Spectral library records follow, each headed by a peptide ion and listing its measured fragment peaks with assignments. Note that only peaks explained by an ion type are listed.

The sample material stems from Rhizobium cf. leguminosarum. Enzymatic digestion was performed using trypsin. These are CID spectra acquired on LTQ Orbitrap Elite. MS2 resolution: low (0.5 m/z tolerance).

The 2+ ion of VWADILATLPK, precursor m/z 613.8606
mass=244.0, height=82 "y2"; mass=257.9, height=74 "a2"
mass=286.0, height=281 "b2"; mass=357.0, height=158 "b3"
mass=458.2, height=115 "y4"; mass=472.0, height=72 "b4"
mass=529.2, height=204 "y5"; mass=557.2, height=51 "a5"
mass=564.2, height=134 "y10(2+)"; mass=585.2, height=221 "b5"
mass=586.2, height=62 "b5 isotope"; mass=604.7, height=77 "precursor-H2O(2+)"
mass=642.3, height=296 "y6"; mass=643.3, height=54 "y6 isotope"
mass=670.3, height=33 "a6"; mass=698.3, height=134 "b6"
mass=755.4, height=90 "y7"; mass=769.4, height=116 "b7"
mass=870.5, height=313 "y8"; mass=871.5, height=71 "y8 isotope"
mass=941.5, height=999 "y9"; mass=942.5, height=245 "y9 isotope"
mass=965.4, height=126 "b9-H2O"; mass=983.4, height=70 "b9"
mass=984.6, height=29 "b9 isotope"; mass=1127.6, height=38 "y10"
Match probability: 99%

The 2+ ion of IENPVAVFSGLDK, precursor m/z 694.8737
mass=242.9, height=148 "b2"; mass=357.0, height=209 "b3"
mass=516.6, height=135 "y10(2+)"; mass=519.1, height=136 "y5"
mass=573.6, height=755 "y11(2+)"; mass=624.2, height=152 "b6"
mass=666.2, height=640 "y6"; mass=667.2, height=113 "y6 isotope"
mass=686.1, height=145 "precursor-H2O(2+)"; mass=723.3, height=268 "b7"
mass=765.3, height=249 "y7"; mass=836.3, height=395 "y8"
mass=935.4, height=159 "y9"; mass=1032.5, height=999 "y10"
mass=1033.4, height=309 "y10 isotope"; mass=1146.5, height=611 "y11"
mass=1147.4, height=179 "y11 isotope"
Match probability: 99%

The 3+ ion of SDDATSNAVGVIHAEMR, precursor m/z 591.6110
mass=202.8, height=126 "b2"; mass=317.9, height=193 "b3"
mass=389.0, height=127 "b4"; mass=456.6, height=190 "y8(2+)"
mass=472.0, height=113 "b5-H2O"; mass=490.0, height=156 "b5"
mass=506.1, height=187 "y4"; mass=541.8, height=104 "y10(2+)"
mass=642.3, height=698 "y12(2+)"; mass=692.8, height=999 "y13(2+)"
mass=728.3, height=455 "y14(2+)"; mass=734.2, height=285 "b15(2+)"
mass=785.8, height=782 "y15(2+)"
Match probability: 99%

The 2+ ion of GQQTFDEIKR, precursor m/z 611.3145
mass=387.1, height=391 "a4"; mass=416.2, height=157 "y3"
mass=518.7, height=620 "y8(2+)"; mass=545.3, height=542 "y4"
mass=602.3, height=999 "precursor-H2O(2+)"; mass=660.3, height=497 "y5"
mass=807.4, height=516 "y6"; mass=808.2, height=178 "y6 isotope"
mass=908.4, height=904 "y7"; mass=909.4, height=371 "y7 isotope"
mass=1019.5, height=199 "y8-NH3 or a9"; mass=1036.5, height=457 "y8"
mass=1037.5, height=269 "y8 isotope"
Match probability: 99%

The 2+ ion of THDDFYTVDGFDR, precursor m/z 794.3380
mass=354.1, height=99 "b3"; mass=469.0, height=128 "b4"
mass=494.2, height=520 "y4"; mass=495.1, height=109 "y4 isotope"
mass=588.2, height=118 "a5"; mass=609.2, height=321 "y5"
mass=616.2, height=258 "b5"; mass=708.2, height=208 "y6"
mass=709.3, height=93 "y6 isotope"; mass=743.8, height=320 "y12(2+)"
mass=761.3, height=103 "b6-H2O"; mass=779.3, height=258 "b6"
mass=780.3, height=102 "b6 isotope"; mass=785.3, height=411 "precursor-H2O(2+)"
mass=809.3, height=557 "y7"; mass=810.3, height=170 "y7 isotope"
mass=880.2, height=92 "b7"; mass=972.4, height=586 "y8"
mass=973.4, height=226 "y8 isotope"; mass=979.4, height=173 "b8"
mass=980.4, height=121 "b8 isotope"; mass=1094.4, height=325 "b9"
mass=1095.4, height=225 "b9 isotope"; mass=1119.5, height=317 "y9"
mass=1120.5, height=180 "y9 isotope"; mass=1234.5, height=324 "y10"
mass=1235.5, height=208 "y10 isotope"; mass=1349.6, height=999 "y11"
mass=1350.6, height=682 "y11 isotope"
Match probability: 99%

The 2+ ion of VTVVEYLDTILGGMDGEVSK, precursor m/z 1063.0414
mass=519.1, height=68 "y5"; mass=822.3, height=256 "y8"
mass=823.3, height=131 "y8 isotope"; mass=879.2, height=999 "y9"
mass=880.2, height=301 "y9 isotope"; mass=992.3, height=367 "y10"
mass=993.3, height=170 "y10 isotope"; mass=1020.4, height=70 "b9"
mass=1105.4, height=152 "y11"; mass=1106.5, height=81 "y11 isotope"
mass=1115.4, height=270 "b10-H2O"; mass=1116.4, height=165 "b10-H2O isotope"
mass=1133.5, height=160 "b10"; mass=1134.5, height=70 "b10 isotope"
mass=1206.4, height=130 "y12"; mass=1207.4, height=93 "y12 isotope"
mass=1228.5, height=158 "b11-H2O"; mass=1229.5, height=98 "b11-H2O isotope"
mass=1246.6, height=484 "b11"; mass=1247.5, height=316 "b11 isotope"
mass=1285.6, height=69 "b12-H2O"; mass=1303.5, height=132 "y13-H2O or b12"
mass=1321.5, height=98 "y13"; mass=1322.6, height=92 "y13 isotope"
mass=1360.6, height=71 "b13"; mass=1792.7, height=142 "b17"
mass=1793.7, height=113 "b17 isotope"; mass=1891.8, height=121 "b18"
Match probability: 99%